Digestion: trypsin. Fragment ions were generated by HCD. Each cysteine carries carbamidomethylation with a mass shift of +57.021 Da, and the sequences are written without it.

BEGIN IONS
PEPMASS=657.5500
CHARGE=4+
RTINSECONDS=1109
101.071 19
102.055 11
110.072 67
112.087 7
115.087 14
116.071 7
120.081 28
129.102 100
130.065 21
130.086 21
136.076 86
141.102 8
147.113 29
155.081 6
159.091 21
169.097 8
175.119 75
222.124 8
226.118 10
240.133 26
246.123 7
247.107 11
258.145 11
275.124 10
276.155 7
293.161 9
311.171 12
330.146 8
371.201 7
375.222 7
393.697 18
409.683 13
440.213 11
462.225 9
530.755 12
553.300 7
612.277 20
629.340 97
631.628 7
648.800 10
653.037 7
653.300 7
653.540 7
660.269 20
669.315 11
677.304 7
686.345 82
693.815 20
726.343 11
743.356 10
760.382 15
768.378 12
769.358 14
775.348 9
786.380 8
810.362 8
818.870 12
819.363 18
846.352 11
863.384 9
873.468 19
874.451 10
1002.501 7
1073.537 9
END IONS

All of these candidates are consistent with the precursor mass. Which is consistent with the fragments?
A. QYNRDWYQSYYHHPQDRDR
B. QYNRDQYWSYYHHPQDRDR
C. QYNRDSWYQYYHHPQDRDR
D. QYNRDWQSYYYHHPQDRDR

D, peptide QYNRDWQSYYYHHPQDRDR. The number of matched b and y ions is 9 for A, 8 for B, 8 for C and 11 for D.

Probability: 90%
Matched peaks: y(1) (175.119); y(6) (786.380); y(6)++ (393.697); y(7)++ (462.225); y(8)++ (530.755); y(9)++ (612.277); y(10)++ (693.815); y(11)++ (775.348); y(12)++ (818.870); b(5) (677.304); b(6) (863.384); y(6)-H2O (768.378); y(6)-NH3 (769.358); y(12)-NH3++ (810.362); b(5)-NH3 (660.269); b(5)-H2O++ (330.146); b(6)-NH3 (846.352); a(1) (101.071); prec-H2O++++ (653.037); prec-NH3++++ (653.300); immonium H (110.072); immonium R-NH3 (112.087); immonium Y (136.076); immonium W (159.091)